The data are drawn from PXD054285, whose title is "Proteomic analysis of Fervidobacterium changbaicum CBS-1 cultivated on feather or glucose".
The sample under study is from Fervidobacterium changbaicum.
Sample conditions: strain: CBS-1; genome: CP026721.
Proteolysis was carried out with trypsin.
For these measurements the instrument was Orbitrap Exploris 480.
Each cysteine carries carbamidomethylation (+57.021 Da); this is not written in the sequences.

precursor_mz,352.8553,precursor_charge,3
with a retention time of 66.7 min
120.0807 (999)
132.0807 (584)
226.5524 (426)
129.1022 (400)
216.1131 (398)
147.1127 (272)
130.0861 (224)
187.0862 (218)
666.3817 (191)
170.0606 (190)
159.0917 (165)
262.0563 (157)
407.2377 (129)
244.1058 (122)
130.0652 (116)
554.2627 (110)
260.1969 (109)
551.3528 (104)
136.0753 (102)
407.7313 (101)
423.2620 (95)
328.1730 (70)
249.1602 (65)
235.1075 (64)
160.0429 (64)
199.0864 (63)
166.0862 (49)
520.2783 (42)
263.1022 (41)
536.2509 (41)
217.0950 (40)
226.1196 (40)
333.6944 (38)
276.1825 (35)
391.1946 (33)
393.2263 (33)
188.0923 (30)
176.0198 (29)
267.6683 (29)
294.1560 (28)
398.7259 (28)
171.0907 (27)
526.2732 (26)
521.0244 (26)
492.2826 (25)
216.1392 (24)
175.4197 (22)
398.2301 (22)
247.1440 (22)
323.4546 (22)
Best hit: GWFDKYIK
Conf.: almost certain
Modified residues: none | Formula: C53H73N11O12 | Error: +0.1 ppm | Intensity explained: 57% | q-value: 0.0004 | Organism: Fervidobacterium changbaicum | Measured neutral mass: 1055.544 Da | Termini: one end was not made by the enzyme
Identified fragments: 147.1127 -> y1, 260.1969 -> y2, 423.2620 -> y3, 551.3528 -> y4, 276.1825 -> y4 2+, 666.3817 -> y5, 333.6944 -> y5 2+, 244.1058 -> b2, 129.1022 -> y1-H2O, 130.0861 -> y1-NH3, 267.6683 -> y4-NH3 2+, 216.1131 -> a2, 235.1075 -> internal FD-CO, 263.1022 -> internal FD, 391.1946 -> internal FDK, 520.2783 -> internal DKYI, 554.2627 -> internal FDKY, 120.0807 -> immonium F, 136.0753 -> immonium Y, 159.0917 -> immonium W